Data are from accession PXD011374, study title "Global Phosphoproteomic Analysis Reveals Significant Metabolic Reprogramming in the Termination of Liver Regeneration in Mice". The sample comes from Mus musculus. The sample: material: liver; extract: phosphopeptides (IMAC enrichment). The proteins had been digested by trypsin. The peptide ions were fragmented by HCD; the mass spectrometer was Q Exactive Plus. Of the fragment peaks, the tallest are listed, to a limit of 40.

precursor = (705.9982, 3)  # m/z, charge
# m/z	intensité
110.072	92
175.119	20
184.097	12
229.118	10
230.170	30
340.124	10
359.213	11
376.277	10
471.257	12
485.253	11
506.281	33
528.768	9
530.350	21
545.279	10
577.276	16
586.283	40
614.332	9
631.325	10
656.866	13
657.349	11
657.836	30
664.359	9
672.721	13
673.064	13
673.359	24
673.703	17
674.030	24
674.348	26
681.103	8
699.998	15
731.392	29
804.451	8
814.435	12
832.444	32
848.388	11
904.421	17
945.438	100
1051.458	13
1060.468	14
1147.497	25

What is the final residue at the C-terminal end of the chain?
Arginine (R).

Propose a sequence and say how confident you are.
[TMT6plex]-EFPQTHSDPSSEQQNR
Confidence: 0.90
Other contenders: none close

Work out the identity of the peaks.
- H immonium, 110.072
- y1, 175.119
- cleaved tag, 230.170
- HSD internal, 340.124
- b1, 359.213
- b6++, 485.253
- b2, 506.281
- b7++, 528.768
- y4, 545.279
- b8-H2O++, 577.276
- b8++, 586.283
- precursor-H2O+++, 699.998
- b4, 731.392
- b5-H2O, 814.435
- b5, 832.444
- y7, 848.388
- y8, 945.438
- y9, 1060.468
- y10, 1147.497

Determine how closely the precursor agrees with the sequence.
The computed m/z is 706.0013; the error is therefore -4.4 ppm.

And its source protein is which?
Glucocorticoid receptor (Nr3c1, P06537), residues 173 to 188.

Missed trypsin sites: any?
No missed cleavages.

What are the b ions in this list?
b1, b2, b4, b5, b6, b7 and b8.